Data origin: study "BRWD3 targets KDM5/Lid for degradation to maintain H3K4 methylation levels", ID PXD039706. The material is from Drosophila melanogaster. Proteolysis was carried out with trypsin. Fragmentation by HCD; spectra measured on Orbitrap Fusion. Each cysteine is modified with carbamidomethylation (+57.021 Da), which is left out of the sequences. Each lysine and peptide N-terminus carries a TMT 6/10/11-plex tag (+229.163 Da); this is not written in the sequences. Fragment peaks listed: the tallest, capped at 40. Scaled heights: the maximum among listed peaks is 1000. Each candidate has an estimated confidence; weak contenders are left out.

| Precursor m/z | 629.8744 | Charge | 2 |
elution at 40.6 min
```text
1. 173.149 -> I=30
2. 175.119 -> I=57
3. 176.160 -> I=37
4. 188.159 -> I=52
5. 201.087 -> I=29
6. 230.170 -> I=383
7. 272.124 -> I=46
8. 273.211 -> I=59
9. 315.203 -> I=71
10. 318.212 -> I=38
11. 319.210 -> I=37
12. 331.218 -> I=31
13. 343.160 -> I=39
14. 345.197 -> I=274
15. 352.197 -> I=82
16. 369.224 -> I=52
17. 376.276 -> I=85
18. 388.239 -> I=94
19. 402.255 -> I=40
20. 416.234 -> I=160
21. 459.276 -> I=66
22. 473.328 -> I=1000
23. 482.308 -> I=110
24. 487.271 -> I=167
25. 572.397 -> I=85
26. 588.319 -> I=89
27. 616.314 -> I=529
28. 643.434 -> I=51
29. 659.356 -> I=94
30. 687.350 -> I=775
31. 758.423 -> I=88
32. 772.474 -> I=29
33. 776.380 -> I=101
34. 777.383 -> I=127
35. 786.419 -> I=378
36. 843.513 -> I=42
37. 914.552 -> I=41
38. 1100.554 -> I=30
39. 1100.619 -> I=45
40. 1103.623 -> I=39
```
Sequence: DAAEAVPK, near certain, 99%
Precursor mass error: +0.6 ppm
Explained intensity: 81%
Bond coverage: 7 of 7
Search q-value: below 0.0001
Order taken from the database: none
Fragment matches: 201.087 = internal AE; 230.170 = cleaved tag; 272.124 = internal AAE; 343.160 = internal AAEA; 345.197 = b1; 376.276 = y1; 388.239 = a2; 416.234 = b2; 459.276 = a3; 473.328 = y2; 487.271 = b3; 572.397 = y3; 588.319 = a4; 616.314 = b4; 643.434 = y4; 659.356 = a5; 687.350 = b5; 758.423 = a6; 772.474 = y5; 786.419 = b6; 843.513 = y6; 914.552 = y7